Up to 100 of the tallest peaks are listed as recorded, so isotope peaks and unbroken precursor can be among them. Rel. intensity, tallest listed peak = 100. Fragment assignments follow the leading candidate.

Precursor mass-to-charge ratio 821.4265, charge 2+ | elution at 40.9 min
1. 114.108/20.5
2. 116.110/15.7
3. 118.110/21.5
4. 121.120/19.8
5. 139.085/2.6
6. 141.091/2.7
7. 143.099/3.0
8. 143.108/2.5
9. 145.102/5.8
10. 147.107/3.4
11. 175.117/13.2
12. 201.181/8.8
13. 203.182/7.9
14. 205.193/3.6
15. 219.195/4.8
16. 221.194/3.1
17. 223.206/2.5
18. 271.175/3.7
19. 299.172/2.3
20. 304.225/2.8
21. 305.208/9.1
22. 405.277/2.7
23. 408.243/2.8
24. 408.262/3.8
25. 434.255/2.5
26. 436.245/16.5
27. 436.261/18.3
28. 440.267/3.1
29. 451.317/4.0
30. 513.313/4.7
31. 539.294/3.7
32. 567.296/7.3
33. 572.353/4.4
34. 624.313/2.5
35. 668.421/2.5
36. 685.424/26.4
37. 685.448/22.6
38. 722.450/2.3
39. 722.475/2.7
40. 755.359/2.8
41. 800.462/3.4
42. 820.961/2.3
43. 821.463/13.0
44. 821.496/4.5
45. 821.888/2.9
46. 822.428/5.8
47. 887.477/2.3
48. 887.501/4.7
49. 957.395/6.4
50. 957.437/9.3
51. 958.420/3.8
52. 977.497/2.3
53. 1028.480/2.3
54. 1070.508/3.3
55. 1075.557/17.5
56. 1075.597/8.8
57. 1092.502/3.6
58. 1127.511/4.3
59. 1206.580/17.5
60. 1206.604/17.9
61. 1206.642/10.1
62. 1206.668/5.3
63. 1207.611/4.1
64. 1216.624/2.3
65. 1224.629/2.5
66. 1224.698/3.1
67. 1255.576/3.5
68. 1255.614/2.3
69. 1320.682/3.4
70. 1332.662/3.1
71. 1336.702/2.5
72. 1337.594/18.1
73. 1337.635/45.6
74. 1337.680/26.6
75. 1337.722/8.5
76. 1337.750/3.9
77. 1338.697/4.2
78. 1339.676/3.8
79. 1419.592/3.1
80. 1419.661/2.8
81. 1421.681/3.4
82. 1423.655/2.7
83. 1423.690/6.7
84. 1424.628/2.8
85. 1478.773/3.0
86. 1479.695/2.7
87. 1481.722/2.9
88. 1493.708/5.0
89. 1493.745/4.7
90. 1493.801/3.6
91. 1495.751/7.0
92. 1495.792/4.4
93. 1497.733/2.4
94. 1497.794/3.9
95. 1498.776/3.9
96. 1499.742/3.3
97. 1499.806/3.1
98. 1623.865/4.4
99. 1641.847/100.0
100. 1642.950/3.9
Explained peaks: 175.117 [y1 +R], 572.353 [y5], 685.424 [y6 +I], 800.462 [y7 +D], 887.501 [y8 +S], 1075.557 [y10 +GM], 1206.604 [y11 +M], 436.245 [b1 +[iTRAQ8plex]-M], 567.296 [b2 +M], 624.313 [b3 +G], 755.359 [b4 +M], 1070.508 [b7 +SDI], 1127.511 [b8 +G], 1255.576 [b9 +Q], 271.175 [y2-NH3], 668.421 [y6-NH3], 1337.635 [b10-NH3], 408.262 [a1], 539.294 [a2], 1641.847 [prec], 299.172 [int. IGQ], 114.108 [reporter], 116.110 [reporter], 118.110 [reporter], 121.120 [reporter], 1207.611 [y11 isotope]
Hits:
#1 [iTRAQ8plex]-MMGMSDIGQVLR, probability 0.99
Mods: an iTRAQ 8-plex tag on the N-terminus
Chemical formula: C61[13C]7H120N19[15N]O20S3
Calculated mass: 1640.8355 Da
Error: +1.8 ppm
Intensity explained: 49%
Protein: Pitrilysin metalloproteinase 1 (PITRM1, A0ABI7Z466)
Taxon: Felis catus
Neutral mass: 1640.838 Da
Order not fixed by the main ion series: V10-L11

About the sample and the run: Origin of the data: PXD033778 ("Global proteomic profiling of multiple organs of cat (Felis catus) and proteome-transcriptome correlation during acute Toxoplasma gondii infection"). Material from Felis catus was analysed. Sample conditions: time: 7 days post-infection. Enzymatic digestion was performed using trypsin. The instrument in this experiment was TripleTOF 5600.